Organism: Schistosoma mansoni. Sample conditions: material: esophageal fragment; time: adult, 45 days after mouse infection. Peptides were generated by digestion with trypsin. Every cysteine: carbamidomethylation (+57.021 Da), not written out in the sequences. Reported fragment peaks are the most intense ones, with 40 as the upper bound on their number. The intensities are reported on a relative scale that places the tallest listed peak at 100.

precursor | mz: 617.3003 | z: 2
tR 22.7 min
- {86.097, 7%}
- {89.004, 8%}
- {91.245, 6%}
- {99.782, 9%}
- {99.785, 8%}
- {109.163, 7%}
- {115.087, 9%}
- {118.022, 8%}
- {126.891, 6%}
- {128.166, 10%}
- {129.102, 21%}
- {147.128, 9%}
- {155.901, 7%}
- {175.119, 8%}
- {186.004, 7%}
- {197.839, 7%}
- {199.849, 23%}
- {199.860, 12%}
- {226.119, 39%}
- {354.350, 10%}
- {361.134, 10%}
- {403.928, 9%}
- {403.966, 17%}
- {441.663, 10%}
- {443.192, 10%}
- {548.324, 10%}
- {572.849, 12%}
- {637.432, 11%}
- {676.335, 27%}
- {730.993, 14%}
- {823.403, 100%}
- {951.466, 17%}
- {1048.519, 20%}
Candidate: ANPQFTSQGQR, probability 99%
Modifications: none; Bond coverage: 5 of 10; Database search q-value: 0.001; From protein: Large ribosomal subunit protein mL52 (A0A5K4F1K2); Neutral mass: 1232.586 Da
Peak assignments:
- {86.097, 7%} = unknown
- {89.004, 8%} = unknown
- {91.245, 6%} = unknown
- {99.782, 9%} = unknown
- {99.785, 8%} = unknown
- {109.163, 7%} = unknown
- {115.087, 9%} = unknown
- {118.022, 8%} = unknown
- {126.891, 6%} = unknown
- {128.166, 10%} = unknown
- {129.102, 21%} = unknown
- {147.128, 9%} = unknown
- {155.901, 7%} = unknown
- {175.119, 8%} = y1
- {186.004, 7%} = unknown
- {197.839, 7%} = unknown
- {199.849, 23%} = unknown
- {199.860, 12%} = unknown
- {226.119, 39%} = unknown
- {354.350, 10%} = unknown
- {361.134, 10%} = unknown
- {403.928, 9%} = unknown
- {403.966, 17%} = unknown
- {441.663, 10%} = unknown
- {443.192, 10%} = unknown
- {548.324, 10%} = unknown
- {572.849, 12%} = unknown
- {637.432, 11%} = unknown
- {676.335, 27%} = y6
- {730.993, 14%} = unknown
- {823.403, 100%} = y7
- {951.466, 17%} = y8
- {1048.519, 20%} = y9